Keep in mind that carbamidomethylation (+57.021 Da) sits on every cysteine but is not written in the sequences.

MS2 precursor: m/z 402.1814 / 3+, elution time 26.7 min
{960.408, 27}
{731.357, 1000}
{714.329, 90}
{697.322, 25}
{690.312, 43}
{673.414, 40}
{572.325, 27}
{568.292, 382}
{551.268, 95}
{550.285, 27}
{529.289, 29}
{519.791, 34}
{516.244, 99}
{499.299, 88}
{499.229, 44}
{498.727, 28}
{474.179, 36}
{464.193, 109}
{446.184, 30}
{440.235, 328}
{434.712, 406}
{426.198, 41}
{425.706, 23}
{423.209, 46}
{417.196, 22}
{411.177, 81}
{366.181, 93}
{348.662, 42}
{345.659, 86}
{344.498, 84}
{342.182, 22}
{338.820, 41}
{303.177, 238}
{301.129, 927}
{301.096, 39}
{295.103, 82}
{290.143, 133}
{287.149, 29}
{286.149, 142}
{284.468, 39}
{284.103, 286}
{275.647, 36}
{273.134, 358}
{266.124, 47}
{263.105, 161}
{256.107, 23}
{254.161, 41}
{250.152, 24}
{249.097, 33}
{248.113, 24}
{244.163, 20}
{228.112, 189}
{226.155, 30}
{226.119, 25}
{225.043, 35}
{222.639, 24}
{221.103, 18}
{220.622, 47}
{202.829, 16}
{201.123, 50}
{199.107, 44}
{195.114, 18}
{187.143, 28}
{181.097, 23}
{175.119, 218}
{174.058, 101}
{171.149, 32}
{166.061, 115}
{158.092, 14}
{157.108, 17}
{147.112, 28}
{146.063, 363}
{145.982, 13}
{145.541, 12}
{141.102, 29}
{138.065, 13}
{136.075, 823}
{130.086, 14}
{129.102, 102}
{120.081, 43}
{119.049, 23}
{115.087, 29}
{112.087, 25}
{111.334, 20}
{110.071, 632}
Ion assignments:
  175.119 y_1 +R
  303.177 y_2 +Q
  440.235 y_3 +H
  220.622 y_3^2
  568.292 y_4 +Q
  731.357 y_5 +Y
  366.181 y_5^2
  434.712 y_6^2 +H
  290.143 y_6^3
  516.244 y_7^2 +Y
  344.498 y_7^3
  174.058 b_1 +(ac)-M
  474.179 b_3 +YH
  157.108 y_1-H2O
  158.092 y_1-NH3
  286.149 y_2-NH3
  423.209 y_3-NH3
  550.285 y_4-H2O
  551.268 y_4-NH3
  714.329 y_5-NH3
  426.198 y_6-NH3^2
  146.063 a_1
  446.184 a_3
  266.124 internal QH
  273.134 internal YH-CO
  301.129 internal YH
  464.193 internal YHY
  110.071 imm(H)
  112.087 imm(R-NH3)
  136.075 imm(Y)
Likeliest peptide: (ac)-MYHYQHQR
Estimated confidence: 0.99
PTMs: acetylation on the N-terminus
Share of listed intensity explained: 73%
Protein: Neural proliferation differentiation and control protein 1 (NPDC1, Q9NQX5)
Taxon: Homo sapiens
Residues whose order the peaks leave open: none

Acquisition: This one is from Homo sapiens. These are HCD spectra.